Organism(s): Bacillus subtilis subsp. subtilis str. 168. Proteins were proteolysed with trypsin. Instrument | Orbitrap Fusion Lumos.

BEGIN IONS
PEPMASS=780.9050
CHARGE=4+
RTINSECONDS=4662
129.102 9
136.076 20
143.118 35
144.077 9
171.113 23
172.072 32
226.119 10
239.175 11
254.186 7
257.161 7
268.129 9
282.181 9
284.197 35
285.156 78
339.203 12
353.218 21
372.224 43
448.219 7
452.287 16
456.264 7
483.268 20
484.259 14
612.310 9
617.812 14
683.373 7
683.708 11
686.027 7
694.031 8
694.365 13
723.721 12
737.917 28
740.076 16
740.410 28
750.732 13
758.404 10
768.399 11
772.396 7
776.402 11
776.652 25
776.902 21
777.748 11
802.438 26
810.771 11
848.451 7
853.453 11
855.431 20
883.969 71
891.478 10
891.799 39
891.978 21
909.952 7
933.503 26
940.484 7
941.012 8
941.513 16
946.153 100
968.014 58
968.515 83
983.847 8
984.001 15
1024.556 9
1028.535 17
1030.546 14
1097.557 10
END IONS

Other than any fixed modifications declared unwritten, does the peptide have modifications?
No, none to report.

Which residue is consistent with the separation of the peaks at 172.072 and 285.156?
The peaks are 113.084 apart, matching leucine or isoleucine (L/I) with residue mass 113.084.

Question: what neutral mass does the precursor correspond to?
By the relation M = (m/z − 1.00728) × 4, M is 3119.591 Da.

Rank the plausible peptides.
NGLYDQVTGILKEEGAVVHELSGVEPNPR
Posterior probability: 99%

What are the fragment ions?
| m/z | ion |
|---|---|
| 483.268 | y4 |
| 612.310 | y5 |
| 768.399 | y7 |
| 855.431 | y8 |
| 968.515 | y9 |
| 1097.557 | y10 |
| 617.812 | y11^2 |
| 909.952 | y17^2 |
| 1030.546 | y19^2 |
| 777.748 | y22^3 |
| 810.771 | y23^3 |
| 853.453 | y24^3 |
| 891.799 | y25^3 |
| 946.153 | y26^3 |
| 983.847 | y27^3 |
| 172.072 | b2 |
| 285.156 | b3 |
| 448.219 | b4 |
| 268.129 | b3-NH3 |
| 144.077 | a2 |
| 257.161 | a3 |
| 776.402 | p-H2O^4 |
| 776.652 | p-NH3^4 |
| 143.118 | int. GL-CO |
| 171.113 | int. GL |
| 284.197 | int. GIL |
| 136.076 | imm Y |
| 776.902 | p-NH3^4 13C |

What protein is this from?
Probable NADH-dependent butanol dehydrogenase 2 (yugK, O05240), residues 45 to 73.

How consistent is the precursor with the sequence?
Theory gives m/z 780.9045; the error is then +0.7 ppm.

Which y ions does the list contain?
y4, y5, y7, y8, y9, y10, y11, y17, y19, y22, y23, y24, y25, y26 and y27.